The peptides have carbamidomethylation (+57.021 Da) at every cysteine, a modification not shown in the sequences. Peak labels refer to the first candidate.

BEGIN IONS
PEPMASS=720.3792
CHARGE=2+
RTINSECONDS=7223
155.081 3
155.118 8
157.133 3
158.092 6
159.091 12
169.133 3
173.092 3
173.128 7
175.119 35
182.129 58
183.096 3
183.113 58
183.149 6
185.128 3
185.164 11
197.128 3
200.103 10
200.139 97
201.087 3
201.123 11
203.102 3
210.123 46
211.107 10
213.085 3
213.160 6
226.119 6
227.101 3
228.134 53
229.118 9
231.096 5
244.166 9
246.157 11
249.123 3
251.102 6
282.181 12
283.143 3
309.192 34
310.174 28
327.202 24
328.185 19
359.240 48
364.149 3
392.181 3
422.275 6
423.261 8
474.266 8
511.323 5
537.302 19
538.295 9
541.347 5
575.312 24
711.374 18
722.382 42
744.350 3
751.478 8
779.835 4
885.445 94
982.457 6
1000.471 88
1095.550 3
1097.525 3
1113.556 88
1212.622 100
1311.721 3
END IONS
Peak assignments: 175.119 y1 +R, 246.157 y2 +A, 359.240 y3 +L, 474.266 y4 +D, 575.312 y5 +T, 722.382 y6 +F, 885.445 y7 +Y, 1000.471 y8 +D, 1113.556 y9 +L, 1212.622 y10 +V, 228.134 b2 +QV, 327.202 b3 +V, 158.092 y1-17, 982.457 y8-18, 1095.550 y9-18, 210.123 b2-18, 211.107 b2-17, 309.192 b3-18, 310.174 b3-17, 422.275 b4-18, 423.261 b4-17, 537.302 b5-18, 200.139 a2, 711.374 precursor-18^2, 157.133 int. LA-28, 185.128 int. LA, 185.164 int. VL-28, 201.123 int. LD-28, 213.160 int. VL, 229.118 int. LD, 249.123 int. FT, 328.185 int. VLD, 364.149 int. FTD, 392.181 int. LDY
Best match: QVVLDYFTDLAR
P(correct): 0.99
Runners-up: n/a
Mods: none
Elemental formula: C66H102N16O20
Bond coverage: 10 of 11
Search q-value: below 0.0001
Taxon: Ruegeria pomeroyi
Observed mass: 1438.744 Da
Order not shown by the fragments: Q1-V2

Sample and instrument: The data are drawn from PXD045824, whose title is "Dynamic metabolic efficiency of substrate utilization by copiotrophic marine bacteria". Species in the dataset: Alteromonas macleodii and Ruegeria pomeroyi DSS-3. Experimental condition: strain: DSS-3; material: cells; medium: acetate. Digestion: trypsin. Spectra from Orbitrap Fusion.